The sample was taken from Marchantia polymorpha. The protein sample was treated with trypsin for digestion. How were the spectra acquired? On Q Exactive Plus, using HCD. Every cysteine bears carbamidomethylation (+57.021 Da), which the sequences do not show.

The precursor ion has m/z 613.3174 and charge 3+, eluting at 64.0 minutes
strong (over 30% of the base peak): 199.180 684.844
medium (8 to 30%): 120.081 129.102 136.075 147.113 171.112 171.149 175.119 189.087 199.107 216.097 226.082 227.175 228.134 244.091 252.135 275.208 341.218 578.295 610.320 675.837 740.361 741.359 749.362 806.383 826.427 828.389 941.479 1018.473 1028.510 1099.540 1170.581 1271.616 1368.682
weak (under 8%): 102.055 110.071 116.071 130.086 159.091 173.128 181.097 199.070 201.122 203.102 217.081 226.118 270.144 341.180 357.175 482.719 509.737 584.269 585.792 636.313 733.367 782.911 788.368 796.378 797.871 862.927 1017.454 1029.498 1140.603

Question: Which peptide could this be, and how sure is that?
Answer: IINEPTAASLSYGMDKK (confident)

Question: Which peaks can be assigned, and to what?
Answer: 147.113 (y(1)), 275.208 (y(2)), 578.295 (y(5)), 741.359 (y(6)), 828.389 (y(7)), 941.479 (y(8)), 1028.510 (y(9)), 1099.540 (y(10)), 1170.581 (y(11)), 585.792 (y(11)^2+), 1271.616 (y(12)), 636.313 (y(12)^2+), 1368.682 (y(13)), 684.844 (y(13)^2+), 749.362 (y(14)^2+), 806.383 (y(15)^2+), 862.927 (y(16)^2+), 227.175 (b(2)), 341.218 (b(3)), 129.102 (y(1)-H2O), 130.086 (y(1)-NH3), 252.135 (y(4)-H2O^2+), 675.837 (y(13)-H2O^2+), 740.361 (y(14)-H2O^2+), 797.871 (y(15)-NH3^2+), 199.180 (a(2)), 171.112 (int PT-CO), 173.128 (int SL-CO), 181.097 (int PT-H2O), 199.107 (int PT), 201.122 (int SL), 216.097 (int NE-CO), 226.082 (int NE-H2O), 228.134 (int IN), 244.091 (int NE), 270.144 (int PTA), 341.180 (int PTAA), 357.175 (int INE), 102.055 (imm(E)), 136.075 (imm(Y))

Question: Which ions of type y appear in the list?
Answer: y1, y2, y5, y6, y7, y8, y9, y10, y11, y12, y13, y14, y15 and y16.